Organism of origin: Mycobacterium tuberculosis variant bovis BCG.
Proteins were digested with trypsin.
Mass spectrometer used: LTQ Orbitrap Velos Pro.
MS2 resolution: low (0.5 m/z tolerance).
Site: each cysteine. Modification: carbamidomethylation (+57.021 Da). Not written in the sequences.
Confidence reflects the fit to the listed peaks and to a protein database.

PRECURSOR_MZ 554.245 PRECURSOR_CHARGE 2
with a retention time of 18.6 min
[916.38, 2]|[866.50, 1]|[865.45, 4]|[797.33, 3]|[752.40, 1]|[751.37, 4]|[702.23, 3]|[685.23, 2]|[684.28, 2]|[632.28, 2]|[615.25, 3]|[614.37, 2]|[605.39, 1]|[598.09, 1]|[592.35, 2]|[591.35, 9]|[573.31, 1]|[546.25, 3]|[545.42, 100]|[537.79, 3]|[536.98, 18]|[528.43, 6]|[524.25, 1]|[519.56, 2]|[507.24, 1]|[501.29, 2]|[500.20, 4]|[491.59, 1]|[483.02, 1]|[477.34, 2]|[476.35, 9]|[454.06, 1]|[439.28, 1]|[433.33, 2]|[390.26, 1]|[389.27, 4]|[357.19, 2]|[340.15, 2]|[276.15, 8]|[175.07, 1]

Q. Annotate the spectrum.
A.
- 276.15: y2
- 340.15: b3-NH3
- 357.19: b3
- 389.27: y3
- 390.26: y3 M+1
- 433.33: y7++
- 476.35: y4
- 477.34: y4 M+1
- 500.20: b4-NH3
- 545.42: p-H2O++
- 591.35: y5
- 592.35: y5 M+1
- 615.25: b5-NH3
- 632.28: b5
- 702.23: b6-NH3
- 751.37: y6
- 752.40: y6 M+1
- 865.45: y7
- 866.50: y7 M+1
- 916.38: b8-NH3

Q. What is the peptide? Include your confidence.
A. QNNCDSLTR
How sure: 99%

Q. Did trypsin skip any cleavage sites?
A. The peptide contains none.

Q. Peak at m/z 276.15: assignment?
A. Assignment for m/z 276.15: y2, i.e. the last 2 residues (TR), charge 1+.

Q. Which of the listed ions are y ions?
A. y2, y3, y4, y5, y6 and y7.